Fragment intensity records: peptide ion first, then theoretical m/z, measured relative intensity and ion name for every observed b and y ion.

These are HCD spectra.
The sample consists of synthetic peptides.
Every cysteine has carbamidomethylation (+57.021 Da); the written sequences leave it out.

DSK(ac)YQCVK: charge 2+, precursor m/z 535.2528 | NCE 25
[147.113,21] "y1"
[203.066,9] "b2"
[246.181,6] "y2"
[373.172,39] "b3"
[406.212,24] "y3"
[434.223,57] "y6 2+"
[477.739,17] "y7 2+"
[534.270,38] "y4"
[536.235,7] "b4"
[664.294,2] "b5"
[697.334,100] "y5"
[824.324,2] "b6"
[867.439,19] "y6"
[923.393,3] "b7"

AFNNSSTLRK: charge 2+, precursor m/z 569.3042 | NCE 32
[147.113,32] "y1"
[219.113,44] "b2"
[303.214,7] "y2"
[333.156,6] "b3"
[403.230,5] "y7 2+"
[416.298,5] "y3"
[460.251,68] "y8 2+"
[533.786,60] "y9 2+"
[604.378,59] "y5"
[691.410,68] "y6"
[805.453,66] "y7"
[919.496,100] "y8"

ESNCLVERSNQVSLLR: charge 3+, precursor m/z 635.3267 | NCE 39
[175.119,90] "y1"
[217.082,12] "b2"
[288.203,9] "y2"
[401.287,8] "y3"
[488.319,51] "y4"
[536.815,44] "y9 2+"
[587.388,22] "y5"
[601.336,53] "y10 2+"
[650.870,100] "y11 2+"
[707.412,65] "y12 2+"
[715.446,9] "y6"
[787.428,40] "y13 2+"
[829.489,8] "y7"
[844.449,23] "y14 2+"
[887.965,9] "y15 2+"
[916.521,24] "y8"

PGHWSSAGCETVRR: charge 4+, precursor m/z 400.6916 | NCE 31
[146.574,4] "b3 2+"
[155.081,7] "b2"
[175.119,31] "y1"
[239.614,17] "b4 2+"
[266.172,16] "y4 2+"
[283.130,15] "b5 2+"
[292.140,54] "b3"
[293.148,7] "y7 3+"
[326.646,3] "b6 2+"
[330.693,6] "y5 2+"
[410.708,12] "y6 2+"
[430.288,2] "y3"
[439.219,85] "y7 2+"
[474.738,72] "y8 2+"
[478.220,5] "b4"
[482.562,3] "y12 3+"
[501.569,7] "y13 3+"
[518.254,100] "y9 2+"
[531.336,16] "y4"
[561.770,64] "y10 2+"
[565.252,2] "b5"
[652.284,2] "b6"
[654.809,20] "y11 2+"

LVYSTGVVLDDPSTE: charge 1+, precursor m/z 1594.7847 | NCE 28
[213.160,8] "b2"
[249.108,5] "y2"
[376.223,11] "b3"
[433.193,79] "y4"
[463.255,4] "b4"
[548.220,19] "y5"
[564.303,7] "b5"
[621.324,43] "b6"
[663.247,6] "y6"
[720.393,100] "b7"
[776.331,28] "y7"
[819.461,68] "b8"
[875.399,44] "y8"
[932.545,25] "b9"
[974.468,3] "y9"
[1031.489,13] "y10"
[1047.572,17] "b10"
[1132.537,8] "y11"
[1162.599,32] "b11"
[1219.569,6] "y12"
[1259.652,3] "b12"
[1346.684,3] "b13"
[1382.632,8] "y13"
[1447.731,2] "b14"

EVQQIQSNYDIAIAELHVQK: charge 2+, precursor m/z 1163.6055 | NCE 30
[275.171,16] "y2"
[357.177,44] "b3"
[374.240,16] "y3"
[485.235,81] "b4"
[511.299,44] "y4"
[598.320,47] "b5"
[624.383,38] "y5"
[753.425,25] "y6"
[824.462,100] "y7"
[937.547,22] "y8"
[1008.584,75] "y9"
[1121.668,22] "y10"
[1236.695,44] "y11"
[1399.758,38] "y12"
[1513.801,25] "y13"
[1600.833,62] "y14"
[1728.891,19] "y15"

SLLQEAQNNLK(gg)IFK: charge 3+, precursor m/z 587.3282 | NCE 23
[147.113,2] "y1"
[201.123,28] "b2"
[294.181,4] "y2"
[314.207,8] "b3"
[407.265,3] "y3"
[442.266,2] "b4"
[495.790,2] "y7 2+"
[559.819,2] "y8 2+"
[571.309,3] "b5"
[595.338,8] "y9 2+"
[642.346,2] "b6"
[649.403,6] "y4"
[659.859,17] "y10 2+"
[677.360,1] "b11 2+"
[723.889,37] "y11 2+"
[762.487,3] "y5"
[770.404,1] "b7"
[780.431,100] "y12 2+"
[876.530,2] "y6"
[990.573,3] "y7"
[998.490,1] "b9"
[1118.632,1] "y8"
[1189.669,2] "y9"
[1318.711,1] "y10"